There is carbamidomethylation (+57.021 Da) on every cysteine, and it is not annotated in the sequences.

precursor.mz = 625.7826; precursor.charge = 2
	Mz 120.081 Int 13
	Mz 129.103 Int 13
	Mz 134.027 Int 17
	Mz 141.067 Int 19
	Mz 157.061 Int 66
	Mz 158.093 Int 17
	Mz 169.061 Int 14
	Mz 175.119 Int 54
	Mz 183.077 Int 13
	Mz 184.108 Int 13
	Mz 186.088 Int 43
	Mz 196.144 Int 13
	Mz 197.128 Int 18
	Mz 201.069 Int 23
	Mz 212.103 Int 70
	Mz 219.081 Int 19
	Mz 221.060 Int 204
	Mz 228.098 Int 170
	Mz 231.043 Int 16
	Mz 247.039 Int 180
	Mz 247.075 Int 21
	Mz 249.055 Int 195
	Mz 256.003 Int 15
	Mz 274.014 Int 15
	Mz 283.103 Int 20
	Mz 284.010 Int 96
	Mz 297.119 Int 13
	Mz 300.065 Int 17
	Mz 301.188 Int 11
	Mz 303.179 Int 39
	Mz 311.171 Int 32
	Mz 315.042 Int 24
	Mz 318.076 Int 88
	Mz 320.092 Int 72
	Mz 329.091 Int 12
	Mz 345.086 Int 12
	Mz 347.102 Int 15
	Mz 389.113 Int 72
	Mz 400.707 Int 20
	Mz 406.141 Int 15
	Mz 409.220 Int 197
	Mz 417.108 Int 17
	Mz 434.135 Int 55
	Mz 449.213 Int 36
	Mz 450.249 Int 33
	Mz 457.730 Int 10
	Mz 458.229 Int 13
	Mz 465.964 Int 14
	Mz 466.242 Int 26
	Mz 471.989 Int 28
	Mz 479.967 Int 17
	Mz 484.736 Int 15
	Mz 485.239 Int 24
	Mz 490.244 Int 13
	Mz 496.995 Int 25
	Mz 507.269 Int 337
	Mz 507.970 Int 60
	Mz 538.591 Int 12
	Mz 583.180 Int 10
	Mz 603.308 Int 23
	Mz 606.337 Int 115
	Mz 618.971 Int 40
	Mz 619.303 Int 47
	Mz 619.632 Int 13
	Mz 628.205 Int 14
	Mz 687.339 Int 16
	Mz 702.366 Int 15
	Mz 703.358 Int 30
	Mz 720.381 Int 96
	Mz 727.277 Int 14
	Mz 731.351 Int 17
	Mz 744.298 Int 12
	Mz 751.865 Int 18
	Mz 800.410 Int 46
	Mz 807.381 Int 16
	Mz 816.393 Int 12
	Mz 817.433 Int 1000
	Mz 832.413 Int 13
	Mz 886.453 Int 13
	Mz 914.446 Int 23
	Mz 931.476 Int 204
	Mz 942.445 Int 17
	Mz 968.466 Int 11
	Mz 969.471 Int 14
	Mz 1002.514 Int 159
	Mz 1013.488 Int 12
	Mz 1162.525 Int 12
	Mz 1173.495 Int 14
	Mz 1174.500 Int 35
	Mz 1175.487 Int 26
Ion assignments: y7 (817.43) | y4 (507.27) | y7++ (409.22) | y5 (606.34) | y6 (720.38) | internal PN (212.10) | b4 (434.14) | y1 (175.12) | y7-NH3 (800.41) | y2 (303.18) | y3 (450.25) | internal PNV (311.17) | y6-NH3 (703.36) | y7-NH3++ (400.71) | b4-NH3 (417.11) | y1-NH3 (158.09) | internal CAN[+0.9840] (347.10) | a4 (406.14) | b6-NH3 (628.21) | b7-NH3 (727.28) | y4-NH3 (490.24) | imm F (120.08) | internal PN-CO (184.11) | b7 (744.30)
Assignment: SCAN[+0.9840]PNVGFQR
Probability: 80%
Competing matches: SCANPNVGFQR as its M+1 isotope, probability 20%
A deamidated peptide is hard to tell from a heavier isotope of the unmodified one.

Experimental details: Organism: Homo sapiens. For digestion, trypsin was used. Peptide fragmentation: HCD.